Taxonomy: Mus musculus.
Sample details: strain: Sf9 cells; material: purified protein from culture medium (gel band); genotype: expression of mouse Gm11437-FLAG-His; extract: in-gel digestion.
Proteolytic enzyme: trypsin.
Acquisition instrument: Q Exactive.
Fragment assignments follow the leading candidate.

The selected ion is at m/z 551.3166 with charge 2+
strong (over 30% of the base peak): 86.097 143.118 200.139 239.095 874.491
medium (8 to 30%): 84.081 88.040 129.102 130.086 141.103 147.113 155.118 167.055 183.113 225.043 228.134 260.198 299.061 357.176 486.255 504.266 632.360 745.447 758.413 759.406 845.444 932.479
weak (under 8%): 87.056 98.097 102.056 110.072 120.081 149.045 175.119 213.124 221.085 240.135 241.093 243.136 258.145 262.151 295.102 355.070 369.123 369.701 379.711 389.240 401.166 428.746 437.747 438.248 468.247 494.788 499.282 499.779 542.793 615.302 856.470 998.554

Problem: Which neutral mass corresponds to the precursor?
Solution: (m/z − 1.00728) × 2 = 1100.619 Da.

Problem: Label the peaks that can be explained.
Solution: 147.113 = y1, 260.198 = y2, 389.240 = y3, 504.266 = y4, 632.360 = y5, 745.447 = y6, 874.491 = y7, 437.747 = y7^2+, 228.134 = b2, 357.176 = b3, 129.102 = y1-H2O, 130.086 = y1-NH3, 486.255 = y4-H2O, 856.470 = y7-H2O, 428.746 = y7-H2O^2+, 87.056 = a1, 200.139 = a2, 542.793 = precursor-NH3^2+, 243.136 = int(IE), 84.081 = immonium K-NH3, 86.097 = immonium L/I, 88.040 = immonium D, 102.056 = immonium E

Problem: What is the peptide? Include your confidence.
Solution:
1) NIEIKDELK: firm

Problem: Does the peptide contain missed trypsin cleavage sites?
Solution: Missed after K5; count 1.